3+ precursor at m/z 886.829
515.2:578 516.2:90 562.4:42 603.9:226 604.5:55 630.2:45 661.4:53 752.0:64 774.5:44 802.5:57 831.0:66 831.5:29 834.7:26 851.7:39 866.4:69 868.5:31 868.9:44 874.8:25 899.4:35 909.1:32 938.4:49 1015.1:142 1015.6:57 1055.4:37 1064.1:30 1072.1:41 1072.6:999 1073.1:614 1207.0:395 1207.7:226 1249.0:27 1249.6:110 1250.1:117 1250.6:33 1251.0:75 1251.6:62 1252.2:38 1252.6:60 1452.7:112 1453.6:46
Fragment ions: 1072.6 (b16++) | 515.2 (y5+) | 1207.0 (b19++ or b6+) | 603.9 (b6++) | 1015.1 (b15++) | 1452.7 (y15+) | 516.2 (y5+ isotope) | 831.0 (b11++) | 752.0 (b9++) | 802.5 (b10++) | 661.4 (b4+) | 1453.6 (y15+ isotope) | 630.2 (y6+) | 774.5 (b5+) | 562.4 (b3+) | 1055.4 (y11+) | 899.4 (y9+) | 909.1 (b13++)
ID: (tmtpro)-SVAVLK(tmtpro)PAQTGVGPDDPGDAR
Confidence: very strong
Mods: a TMTpro tag on the N-terminus and a TMTpro tag on K6
Calculated monoisotopic mass: 2657.4634 Da
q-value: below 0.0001
Species: Streptomyces formicae
Precursor neutral mass: 2657.465 Da

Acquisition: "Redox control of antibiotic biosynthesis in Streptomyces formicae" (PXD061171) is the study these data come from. Taxon: Streptomyces formicae. The sample: material: whole-cell biomass; medium: SFM agar; time: 5 days growth. The protein sample was treated with trypsin for digestion. Recorded with CID fragmentation (instrument: Orbitrap Eclipse). Fragments were measured at unit resolution, so match them within 0.5 m/z.